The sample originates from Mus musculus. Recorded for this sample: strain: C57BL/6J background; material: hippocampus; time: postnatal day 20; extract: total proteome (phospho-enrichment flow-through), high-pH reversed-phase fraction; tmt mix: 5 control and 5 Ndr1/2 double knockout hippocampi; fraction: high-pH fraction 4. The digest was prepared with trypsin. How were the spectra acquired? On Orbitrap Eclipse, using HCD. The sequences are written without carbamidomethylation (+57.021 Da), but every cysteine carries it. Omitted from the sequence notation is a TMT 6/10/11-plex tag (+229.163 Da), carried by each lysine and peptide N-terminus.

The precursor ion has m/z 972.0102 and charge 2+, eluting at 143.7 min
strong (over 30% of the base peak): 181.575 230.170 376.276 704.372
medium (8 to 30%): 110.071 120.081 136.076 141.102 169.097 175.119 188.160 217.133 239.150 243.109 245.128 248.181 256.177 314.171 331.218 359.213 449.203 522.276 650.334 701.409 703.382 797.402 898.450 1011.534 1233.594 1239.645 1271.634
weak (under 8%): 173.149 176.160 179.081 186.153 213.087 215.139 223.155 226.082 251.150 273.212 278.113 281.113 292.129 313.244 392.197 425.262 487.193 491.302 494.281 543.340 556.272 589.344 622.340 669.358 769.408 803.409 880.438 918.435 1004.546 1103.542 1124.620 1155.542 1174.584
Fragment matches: y2 = 281.113, y4 = 449.203, y6 = 704.372, b1 = 359.213, b2 = 522.276, b3 = 650.334, b4 = 797.402, b5 = 898.450, b6 = 1011.534, b7 = 1124.620, b8 = 1239.645, b5-H2O = 880.438, a1 = 331.218, a2 = 494.281, a3 = 622.340, a4 = 769.408, immonium F = 120.081, immonium Y = 136.076, intact tag = 230.170
ID: EYQFTILDVRPAFD
Match probability: 99%
Calculated monoisotopic mass: 1942.0039 Da
Precursor mass error: +1.0 ppm
Bonds covered: 10 of 13
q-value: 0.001
Protein: Holocytochrome c-type synthase (Hccs, P53702)
Residues: 241-254
Neutral mass: 1942.006 Da
Cleavage: one end was not made by the enzyme
Order taken from the database: V9-R10, P11-A12, F13-D14